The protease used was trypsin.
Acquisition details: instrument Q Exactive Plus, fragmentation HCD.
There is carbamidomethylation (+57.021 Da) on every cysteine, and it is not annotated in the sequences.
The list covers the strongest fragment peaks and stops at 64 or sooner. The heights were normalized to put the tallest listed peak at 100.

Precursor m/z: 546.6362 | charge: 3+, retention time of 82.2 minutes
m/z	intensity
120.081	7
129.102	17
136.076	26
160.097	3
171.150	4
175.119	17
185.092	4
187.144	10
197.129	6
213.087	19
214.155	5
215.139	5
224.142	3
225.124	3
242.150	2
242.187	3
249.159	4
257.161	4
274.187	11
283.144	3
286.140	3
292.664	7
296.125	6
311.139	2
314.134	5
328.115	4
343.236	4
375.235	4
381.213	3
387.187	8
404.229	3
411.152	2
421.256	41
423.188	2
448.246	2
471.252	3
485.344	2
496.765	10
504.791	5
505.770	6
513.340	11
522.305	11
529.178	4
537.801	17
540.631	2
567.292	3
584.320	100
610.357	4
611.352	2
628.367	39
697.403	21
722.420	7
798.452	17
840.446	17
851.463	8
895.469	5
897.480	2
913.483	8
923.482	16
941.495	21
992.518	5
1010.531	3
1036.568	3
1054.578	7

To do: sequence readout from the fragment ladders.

The precursor m/z of 546.6362 at charge 3+ translates to a neutral mass of 1636.887 Da.

Stepping through the y ions from the C-terminus, beginning from water plus a proton (19.018):
y1 175.119: +156.101 = R
y2 274.187: +99.068 = V
y3 421.256: +147.069 = F
y4 584.320: +163.064 = Y
y5 697.403: +113.083 = L/I
y6 798.452: +101.049 = T
y7 913.483: +115.031 = D
y8 1010.531: +97.048 = P
Taking the last y ion from MH+ leaves 627.36 = a gap that this step does not resolve

b ladder, read from the N-terminal end, beginning with a proton (1.007):
b2 242.187: +241.180 = a gap that may be K + L/I (this step gives no order)
b3 343.236: +101.049 = T
b5 513.340: +170.104 = a gap that may be A + V, or G + L/I (this step gives no order)
b6 628.367: +115.027 = D
b8 840.446: +212.079 = a gap that may be D + P (this step gives no order)
b9 941.495: +101.049 = T
b10 1054.578: +113.083 = L/I

From these steps alone: <241.180>T<170.104>DPDTLYFVR. Any L could be I.

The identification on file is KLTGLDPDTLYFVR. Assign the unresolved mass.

The gap of 241.180 is KL, calculated 241.179.
The gap of 170.104 is GL, calculated 170.106.
Total: 1636.882 Da calculated, 1636.887 Da from the precursor.

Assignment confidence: 99%
Fragment matches: {"y1": 175.12, "y2": 274.19, "y3": 421.26, "y4": 584.32, "y4++": 292.66, "y5": 697.40, "y6": 798.45, "y7": 913.48, "y8": 1010.53, "y8++": 505.77, "b2": 242.19, "b3": 343.24, "b5": 513.34, "b6": 628.37, "b8": 840.45, "b9": 941.50, "b9++": 471.25, "b10": 1054.58, "y2-NH3": 257.16, "y3-NH3": 404.23, "y4-NH3": 567.29, "y7-H2O": 895.47, "y8-H2O": 992.52, "y8-H2O++": 496.77, "b6-H2O": 610.36, "b9-H2O": 923.48, "b10-H2O": 1036.57, "a5": 485.34, "parent-H2O+++": 540.63, "internal-DP-CO": 185.09, "internal-LT-CO": 187.14, "internal-LT-H2O": 197.13, "internal-DP": 213.09, "internal-LT": 215.14, "internal-YF-CO": 283.14, "internal-GLD": 286.14, "internal-PDT-H2O": 296.13, "internal-YF": 311.14, "internal-PDT": 314.13, "internal-DPD": 328.12, "internal-TGLD": 387.19, "immonium F": 120.08, "immonium Y": 136.08}